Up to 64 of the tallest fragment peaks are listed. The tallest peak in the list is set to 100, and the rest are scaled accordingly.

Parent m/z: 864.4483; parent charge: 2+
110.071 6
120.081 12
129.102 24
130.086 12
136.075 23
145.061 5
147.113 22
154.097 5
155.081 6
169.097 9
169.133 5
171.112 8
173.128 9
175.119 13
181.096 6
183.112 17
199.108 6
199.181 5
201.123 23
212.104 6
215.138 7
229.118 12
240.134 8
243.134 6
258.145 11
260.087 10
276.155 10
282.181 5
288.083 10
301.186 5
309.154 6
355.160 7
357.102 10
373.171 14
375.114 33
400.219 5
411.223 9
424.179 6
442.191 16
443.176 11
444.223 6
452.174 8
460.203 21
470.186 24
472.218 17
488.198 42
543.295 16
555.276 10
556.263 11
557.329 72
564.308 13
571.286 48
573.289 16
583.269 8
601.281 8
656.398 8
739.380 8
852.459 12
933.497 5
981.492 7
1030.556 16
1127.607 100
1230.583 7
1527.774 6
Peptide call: LSGDDIPPNYVPAIEK
Probability: 99%
Modified residues: none
Calculated monoisotopic mass: 1726.8778 Da
Intensity explained: 77%
Protein match: Elongation factor G, mitochondrial (PCOR1329_LOCUS65505, A0ABN9WAH8)
Protein positions: 531-546
Observed mass: 1726.882 Da
Stretches of unproven order: L1-S2, N9-Y10, P12-I14
Peak assignments: 129.102 [y1-H2O], 130.086 [y1-NH3], 136.075 [imm Y], 145.061 [internal SG], 147.113 [y1], 169.097 [internal PA], 173.128 [a2], 183.112 [b2-H2O], 201.123 [b2], 212.104 [internal PN], 215.138 [internal IE-CO], 229.118 [internal DI], 240.134 [b3-H2O], 243.134 [internal IE], 258.145 [b3], 260.087 [internal SGD], 276.155 [y2], 282.181 [internal PAI], 288.083 [internal GDD], 309.154 [internal PPN], 355.160 [b4-H2O], 373.171 [b4], 375.114 [internal SGDD], 411.223 [internal PAIE], 460.203 [a5], 470.186 [b5-H2O], 472.218 [internal PPNY], 488.198 [b5], 557.329 [y5], 564.308 [y10^2], 571.286 [internal PPNYV], 573.289 [a6], 583.269 [b6-H2O], 601.281 [b6], 656.398 [y6], 933.497 [y8], 1030.556 [y9], 1127.607 [y10], 1527.774 [y14]

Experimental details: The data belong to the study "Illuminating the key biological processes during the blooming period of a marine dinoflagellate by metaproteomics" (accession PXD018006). Species: Prorocentrum donghaiense. Peptides were generated by digestion with trypsin. Tandem mass spectra were obtained on Q Exactive HF by means of HCD fragmentation.